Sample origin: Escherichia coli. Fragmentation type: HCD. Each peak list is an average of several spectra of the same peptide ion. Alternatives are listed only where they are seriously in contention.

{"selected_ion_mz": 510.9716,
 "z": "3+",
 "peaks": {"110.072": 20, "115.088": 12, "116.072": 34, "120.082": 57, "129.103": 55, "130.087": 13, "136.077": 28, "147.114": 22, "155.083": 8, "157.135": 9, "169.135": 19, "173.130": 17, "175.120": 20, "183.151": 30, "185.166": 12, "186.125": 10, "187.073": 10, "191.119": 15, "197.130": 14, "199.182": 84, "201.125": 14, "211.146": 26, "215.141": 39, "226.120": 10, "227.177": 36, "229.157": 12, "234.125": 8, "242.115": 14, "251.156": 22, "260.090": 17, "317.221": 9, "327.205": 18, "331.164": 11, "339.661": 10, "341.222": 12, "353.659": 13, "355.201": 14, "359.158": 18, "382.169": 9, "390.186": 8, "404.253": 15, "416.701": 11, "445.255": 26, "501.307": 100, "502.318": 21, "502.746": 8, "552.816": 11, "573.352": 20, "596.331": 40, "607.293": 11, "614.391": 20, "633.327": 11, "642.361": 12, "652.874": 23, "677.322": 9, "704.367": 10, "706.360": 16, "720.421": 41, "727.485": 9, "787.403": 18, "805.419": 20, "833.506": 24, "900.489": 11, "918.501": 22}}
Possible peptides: {"LLISGDVIFKGGVGR": 0.99}
Mods: none | Formula: C70H119N19O19 | Monoisotopic mass: 1529.8930 Da | Matched intensity: 32% | Bonds covered: 8 of 14 | Source protein: Hydroxyacylglutathione hydrolase GloC (gloC, P75849)
Peak identities: immonium F = 120.082, y1 = 175.120, a2 = 199.182, b2 = 227.177, internal SGD = 260.090, internal SGDV = 359.158, y5 = 445.255, y11++ = 552.816, y6 = 573.352, y12++ = 596.331, y13++ = 652.874, y7 = 720.421, y8 = 833.506